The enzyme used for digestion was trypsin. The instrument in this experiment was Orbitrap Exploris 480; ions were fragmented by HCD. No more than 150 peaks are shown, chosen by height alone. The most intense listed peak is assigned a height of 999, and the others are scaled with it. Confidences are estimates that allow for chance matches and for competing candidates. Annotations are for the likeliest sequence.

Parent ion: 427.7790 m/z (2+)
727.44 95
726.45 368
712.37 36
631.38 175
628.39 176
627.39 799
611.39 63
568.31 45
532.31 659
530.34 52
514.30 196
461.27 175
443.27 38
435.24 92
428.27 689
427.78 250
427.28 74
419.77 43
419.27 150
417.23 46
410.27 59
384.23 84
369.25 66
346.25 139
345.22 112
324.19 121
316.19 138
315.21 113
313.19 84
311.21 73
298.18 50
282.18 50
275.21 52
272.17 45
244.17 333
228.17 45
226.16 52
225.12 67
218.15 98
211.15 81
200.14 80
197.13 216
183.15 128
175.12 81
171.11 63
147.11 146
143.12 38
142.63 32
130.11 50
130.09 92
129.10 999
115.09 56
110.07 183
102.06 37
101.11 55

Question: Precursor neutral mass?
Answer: Taking the proton mass 1.00728 off the m/z and then multiplying by 2 gives 853.543 Da.

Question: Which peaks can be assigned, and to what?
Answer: 147.11 y1 +K, 244.17 y2 +P, 315.21 y3 +A, 443.27 y4 +Q, 514.30 y5 +A, 627.39 y6 +L, 726.45 y7 +V, 228.17 b2 +KV, 611.39 b6, 129.10 y1-H2O, 130.09 y1-NH3, 226.16 y2-H2O, 298.18 y3-NH3, 211.15 b2-NH3, 101.11 a1, 419.27 p-NH3++, 427.78 p++, 313.19 LAQ internal, 384.23 LAQA internal, 130.11 y1-H2O M+1, 419.77 p-NH3++ M+1, 628.39 y6 M+1

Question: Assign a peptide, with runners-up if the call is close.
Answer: {"KVLAQAPK": "99%"}

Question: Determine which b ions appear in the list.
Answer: b2 and b6.